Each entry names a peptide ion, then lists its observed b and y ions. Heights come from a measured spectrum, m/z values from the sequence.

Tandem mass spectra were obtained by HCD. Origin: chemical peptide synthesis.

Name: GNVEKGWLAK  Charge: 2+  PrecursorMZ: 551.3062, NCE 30
147.113 : 470 y1
218.150 : 669 y2
271.140 : 40 b3
331.234 : 310 y3
416.240 : 60 y7++
517.313 : 170 y4
522.795 : 460 y9++
528.278 : 190 b5
574.335 : 999 y5
585.299 : 50 b6
702.430 : 40 y6
771.378 : 90 b7
831.472 : 100 y7
884.462 : 170 b8
955.500 : 130 b9

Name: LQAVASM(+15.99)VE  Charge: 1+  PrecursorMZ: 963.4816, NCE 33
242.150 : 599 b2
247.129 : 60 y2
313.187 : 999 b3
394.164 : 140 y3
412.255 : 240 b4
481.196 : 120 y4
483.293 : 120 b5
552.233 : 80 y5
570.325 : 70 b6
651.302 : 60 y6
717.360 : 130 b7

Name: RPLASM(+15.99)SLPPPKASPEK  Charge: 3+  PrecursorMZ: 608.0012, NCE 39
147.113 : 200 y1
254.161 : 110 b2
263.161 : 10 b5++
276.155 : 30 y2
330.190 : 70 y6++
336.679 : 70 b6++
367.245 : 90 b3
373.208 : 400 y3
378.716 : 110 y7++
380.195 : 120 b7++
427.243 : 430 y8++
436.737 : 20 b8++
438.282 : 300 b4
460.240 : 170 y4
475.769 : 210 y9++
525.314 : 270 b5
531.277 : 170 y5
659.372 : 110 y6
672.350 : 320 b6
725.398 : 130 b14++
756.425 : 619 y7
759.382 : 899 b7
853.478 : 999 y8
872.466 : 330 b8
950.531 : 809 y9

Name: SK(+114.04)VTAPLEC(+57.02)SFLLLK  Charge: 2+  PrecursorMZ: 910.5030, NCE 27
147.113 : 30 y1
260.197 : 70 y2
330.177 : 310 b2
373.281 : 50 y3
429.246 : 500 b3
486.365 : 40 y4
530.293 : 150 b4
601.330 : 569 b5
610.341 : 10 y10++
633.433 : 20 y5
645.860 : 10 y11++
698.383 : 10 b6
720.465 : 30 y6
724.366 : 10 b12++
780.908 : 10 b13++
811.467 : 20 b7
866.987 : 20 y14++
880.496 : 50 y7
940.510 : 20 b8
1009.539 : 50 y8
1122.623 : 30 y9
1219.676 : 999 y10
1290.713 : 280 y11
1334.641 : 10 b11
1391.760 : 509 y12
1447.725 : 30 b12
1490.829 : 290 y13
1560.809 : 30 b13
1673.893 : 10 b14

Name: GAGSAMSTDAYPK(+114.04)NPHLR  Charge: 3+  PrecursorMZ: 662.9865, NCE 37
129.066 : 150 b2
175.119 : 90 y1
186.087 : 70 b3
273.119 : 50 b4
288.203 : 50 y2
344.156 : 30 b5
425.262 : 20 y3
488.278 : 470 y7++
522.315 : 320 y4
569.809 : 60 y8++
636.358 : 190 y5
878.495 : 130 y6
975.548 : 999 y7
1138.612 : 140 y8
1209.649 : 80 y9
1324.676 : 60 y10
1425.723 : 20 y11
1512.755 : 30 y12

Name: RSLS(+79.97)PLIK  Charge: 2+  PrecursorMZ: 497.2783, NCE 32
147.113 : 969 y1
244.140 : 10 b2
260.197 : 490 y2
262.615 : 30 b4++
311.141 : 100 b5++
357.224 : 10 b3
367.683 : 20 b6++
373.281 : 30 y3
470.334 : 160 y4
524.223 : 390 b4
621.276 : 30 b5
734.360 : 999 b6
847.444 : 200 b7

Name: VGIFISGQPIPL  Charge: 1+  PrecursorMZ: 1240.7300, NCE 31
229.155 : 999 y2
270.181 : 310 b3
417.250 : 470 b4
439.292 : 110 y4
530.334 : 290 b5
567.350 : 40 y5
617.366 : 90 b6
674.387 : 70 b7
802.446 : 400 b8
899.499 : 200 b9
1012.583 : 110 b10

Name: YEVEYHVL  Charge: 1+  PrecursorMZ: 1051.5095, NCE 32
231.170 : 20 y2
293.113 : 450 b2
368.229 : 549 y3
392.182 : 300 b3
521.224 : 350 b4
531.293 : 150 y4
660.335 : 70 y5
684.288 : 200 b5
759.404 : 70 y6
821.346 : 999 b6
920.415 : 370 b7

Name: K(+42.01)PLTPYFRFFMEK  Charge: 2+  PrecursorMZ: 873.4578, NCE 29
268.166 : 280 b2
276.155 : 100 y2
381.250 : 440 b3
407.196 : 100 y3
482.297 : 180 b4
632.813 : 120 y9++
739.879 : 80 y11++
742.413 : 90 b6
788.405 : 330 y12++
800.405 : 140 b12++
1264.618 : 999 y9
1365.666 : 360 y10
1478.750 : 130 y11

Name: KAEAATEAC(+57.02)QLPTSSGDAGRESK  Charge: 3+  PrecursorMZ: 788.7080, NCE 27
530.740 : 111 b10++
587.282 : 222 b11++
596.284 : 777 y12++
647.347 : 111 y6
772.384 : 111 b8
906.428 : 333 y9
947.434 : 111 y18++
982.953 : 111 y19++
993.460 : 111 y10
1018.471 : 222 y20++
1060.473 : 333 b10
1082.992 : 222 y21++
1118.511 : 222 y22++
1173.557 : 444 b11
1191.560 : 999 y12

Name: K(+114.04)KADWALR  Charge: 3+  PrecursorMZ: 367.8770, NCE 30
175.119 : 300 y1
180.124 : 40 y3++
273.163 : 30 y4++
288.203 : 679 y2
359.240 : 999 y3
430.243 : 150 y7++
545.319 : 460 y4
557.304 : 30 b4
660.346 : 140 y5
731.383 : 450 y6
859.478 : 190 y7

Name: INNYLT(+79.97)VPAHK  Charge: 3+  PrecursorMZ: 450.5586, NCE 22
147.113 : 100 y1
226.634 : 120 y4++
228.134 : 280 b2
276.169 : 60 y5++
284.172 : 60 y2
342.177 : 60 b3
355.209 : 30 y3
423.218 : 30 y7++
452.262 : 999 y4
504.749 : 110 y8++
505.241 : 320 b4
551.330 : 70 y5
618.325 : 50 b5
618.792 : 420 y10++
732.344 : 50 y6
845.428 : 60 y7
1008.491 : 20 y8

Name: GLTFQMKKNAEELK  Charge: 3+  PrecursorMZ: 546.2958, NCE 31
147.113 : 150 y1
171.113 : 180 b2
260.197 : 180 y2
272.160 : 90 b3
389.239 : 30 y3
416.232 : 30 y7++
480.280 : 30 y8++
518.282 : 70 y4
545.800 : 330 y9++
589.319 : 40 y5
609.829 : 170 y10++
683.363 : 410 y11++
689.345 : 30 b12++
703.362 : 90 y6
733.887 : 999 y12++
745.887 : 10 b13++
831.457 : 70 y7
1090.593 : 40 y9

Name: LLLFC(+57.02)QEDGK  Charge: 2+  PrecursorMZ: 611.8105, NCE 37
147.113 : 70 y1
204.134 : 280 y2
227.175 : 999 b2
319.161 : 240 y3
340.259 : 70 b3
368.650 : 10 y6++
442.184 : 30 y7++
448.204 : 240 y4
576.262 : 180 y5
736.293 : 579 y6
883.361 : 579 y7
996.445 : 350 y8
1109.530 : 50 y9